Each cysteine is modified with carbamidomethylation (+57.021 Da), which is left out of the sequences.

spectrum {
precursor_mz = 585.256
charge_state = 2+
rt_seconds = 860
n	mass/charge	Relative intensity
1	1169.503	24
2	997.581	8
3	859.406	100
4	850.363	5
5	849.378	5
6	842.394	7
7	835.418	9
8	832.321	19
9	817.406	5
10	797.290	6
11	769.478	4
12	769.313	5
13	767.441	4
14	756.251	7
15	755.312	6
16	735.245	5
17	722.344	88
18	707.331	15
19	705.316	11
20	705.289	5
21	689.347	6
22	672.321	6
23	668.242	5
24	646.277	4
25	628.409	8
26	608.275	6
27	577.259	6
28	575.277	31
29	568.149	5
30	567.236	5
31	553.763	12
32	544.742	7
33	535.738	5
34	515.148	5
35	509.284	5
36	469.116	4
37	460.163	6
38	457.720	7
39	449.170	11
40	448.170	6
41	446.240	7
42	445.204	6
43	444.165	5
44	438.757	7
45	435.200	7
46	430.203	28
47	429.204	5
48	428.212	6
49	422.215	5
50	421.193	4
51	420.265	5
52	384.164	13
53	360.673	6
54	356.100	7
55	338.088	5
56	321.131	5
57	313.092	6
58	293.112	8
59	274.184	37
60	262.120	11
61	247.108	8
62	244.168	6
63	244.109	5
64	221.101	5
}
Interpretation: YM[Oxidation]HFEGDVR 99%
Elemental formula: C51H72N14O16S; Explained intensity: 56%; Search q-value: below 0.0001; Precursor neutral mass: 1168.497 Da
Annotation:
  247.108 b2-CH4SO
  274.184 y2
  384.164 b3-CH4SO
  421.193 y7-H2O(2+)
  429.204 y4-NH3
  430.203 y7(2+)
  446.240 y4
  448.170 b3
  575.277 y5
  705.316 y6-NH3
  722.344 y6
  832.321 b7-CH4SO
  842.394 y7-NH3
  859.406 y7
  1169.503 precursor

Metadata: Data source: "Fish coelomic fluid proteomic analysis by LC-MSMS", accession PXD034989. Proteolysis: trypsin. Measured on timsTOF Pro.